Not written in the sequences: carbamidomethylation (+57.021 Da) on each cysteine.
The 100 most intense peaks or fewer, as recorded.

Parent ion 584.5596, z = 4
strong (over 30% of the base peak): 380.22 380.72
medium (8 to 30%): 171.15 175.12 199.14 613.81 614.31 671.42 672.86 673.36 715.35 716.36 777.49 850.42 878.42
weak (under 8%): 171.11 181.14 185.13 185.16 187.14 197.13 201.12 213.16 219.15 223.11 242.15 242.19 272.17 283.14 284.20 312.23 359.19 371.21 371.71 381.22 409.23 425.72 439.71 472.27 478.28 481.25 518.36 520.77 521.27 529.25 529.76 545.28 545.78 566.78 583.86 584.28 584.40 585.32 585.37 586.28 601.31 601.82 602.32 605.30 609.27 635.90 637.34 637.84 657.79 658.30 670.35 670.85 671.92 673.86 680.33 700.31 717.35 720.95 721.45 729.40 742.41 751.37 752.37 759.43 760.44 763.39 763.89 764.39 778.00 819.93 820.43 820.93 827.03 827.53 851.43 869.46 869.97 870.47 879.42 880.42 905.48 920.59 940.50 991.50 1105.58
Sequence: RMALENYLAALQSDPPRPHR
Estimated probability: 0.99
Mods: none; Chemical formula: C101H163N33O29S; Calculated monoisotopic mass: 2334.2015 Da; Intensity explained: 55%; Backbone bonds with an ion: 13 of 19; Protein match: Amyloid beta precursor like protein 2 (APLP2, Q06481); Precursor neutral mass: 2334.209 Da; Residues the ladder does not order: R1-A3, S13-D14, P15-R17, P18-H19
Peak annotations: 175.12 [y1]; 185.13 [internal-AL]; 242.15 [internal-LQ]; 359.19 [b3]; 371.71 [y6-17^2]; 380.22 [y6^2]; 380.72 [y6^2 M+1]; 381.22 [y6^2 M+2]; 409.23 [y3]; 439.71 [b7^2]; 472.27 [b4]; 481.25 [y8^2]; 545.28 [y9^2]; 545.78 [y9^2 M+1]; 585.32 [internal-PPRPH]; 601.31 [b5]; 601.82 [y10^2]; 602.32 [y10^2 M+1]; 637.34 [y11^2]; 637.84 [y11^2 M+1]; 672.86 [y12^2]; 673.36 [y12^2 M+1]; 673.86 [y12^2 M+2]; 715.35 [b6]; 716.36 [b6 M+1]; 717.35 [b6 M+2]; 729.40 [y13^2]; 742.41 [y6-17]; 759.43 [y6]; 760.44 [y6 M+1]; 850.42 [a7]; 851.43 [a7 M+1]; 878.42 [b7]; 879.42 [b7 M+1]; 880.42 [b7 M+2]; 991.50 [b8]

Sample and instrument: Species of origin: Homo sapiens. The study asks how the phosphatase POPX2 influences later stages of cancer metastasis, possibly through angiogenesis. The secretome of POPX2-knockdown and control MDA-MB-231 breast cancer cells was compared by SILAC quantitative proteomics, with three sample sets each split into fractions. The sample: strain: MDA-MB-231; material: conditioned medium (secretome); method: SILAC, Q Exactive. The peptides result from digestion with trypsin. Fragmentation method: HCD.